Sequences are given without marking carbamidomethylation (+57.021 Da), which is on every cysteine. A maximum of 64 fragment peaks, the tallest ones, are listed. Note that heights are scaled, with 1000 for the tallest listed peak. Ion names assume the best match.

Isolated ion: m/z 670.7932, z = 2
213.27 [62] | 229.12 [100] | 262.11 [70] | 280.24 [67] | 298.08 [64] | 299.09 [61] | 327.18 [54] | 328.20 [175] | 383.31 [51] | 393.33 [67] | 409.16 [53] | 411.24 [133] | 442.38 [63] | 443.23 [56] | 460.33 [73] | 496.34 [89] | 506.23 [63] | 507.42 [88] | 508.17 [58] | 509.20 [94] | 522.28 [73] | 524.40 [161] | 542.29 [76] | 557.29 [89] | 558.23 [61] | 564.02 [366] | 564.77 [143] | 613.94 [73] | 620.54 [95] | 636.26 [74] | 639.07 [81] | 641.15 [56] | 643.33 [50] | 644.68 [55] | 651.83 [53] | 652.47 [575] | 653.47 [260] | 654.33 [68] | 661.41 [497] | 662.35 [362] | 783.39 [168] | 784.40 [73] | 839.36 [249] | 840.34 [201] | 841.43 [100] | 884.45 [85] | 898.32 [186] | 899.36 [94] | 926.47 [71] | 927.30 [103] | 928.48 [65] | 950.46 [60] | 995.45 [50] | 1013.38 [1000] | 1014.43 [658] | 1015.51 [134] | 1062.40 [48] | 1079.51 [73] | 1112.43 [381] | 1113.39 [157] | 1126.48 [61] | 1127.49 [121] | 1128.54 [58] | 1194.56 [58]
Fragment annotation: 262.11 y2 | 409.16 y3 | 522.28 y4 | 783.39 y7 | 898.32 y8 | 1013.38 y9 | 507.42 y9++ | 1112.43 y10 | 613.94 y11++ | 229.12 b2 | 328.20 b3 | 558.23 b5 | 1079.51 b10 | 1194.56 b11 | 995.45 y9-H2O | 1062.40 b10-NH3 | 661.41 precursor-H2O++ | 784.40 y7 M+1 | 899.36 y8 M+1 | 1014.43 y9 M+1 | 1113.39 y10 M+1
Likeliest peptide: NNVDDGGM[Oxidation]LFDK, probability 99%
Protein match: fructokinase (KP509_12G042500, A0A8T2TL62)
Measured neutral mass: 1339.572 Da
Residues whose order the peaks leave open: G6-M8

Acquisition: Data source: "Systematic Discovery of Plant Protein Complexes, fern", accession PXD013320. Species of origin: Ceratopteris richardii. Frozen fronds powdered, extracted in Tris/NaCl/NP40 buffer, fractionated by SEC (BioSep SEC-s4000), SP3 bead digestion with trypsin, C18 desalting, Orbitrap Fusion data-dependent CID, 75 min gradient. Experimental condition: run type: fraction series; material: frond extract; extract: native extract, size exclusion chromatography. Protease used: trypsin. Instrument: Orbitrap Fusion. Low-resolution MS/MS; allow 0.5 m/z on fragment masses.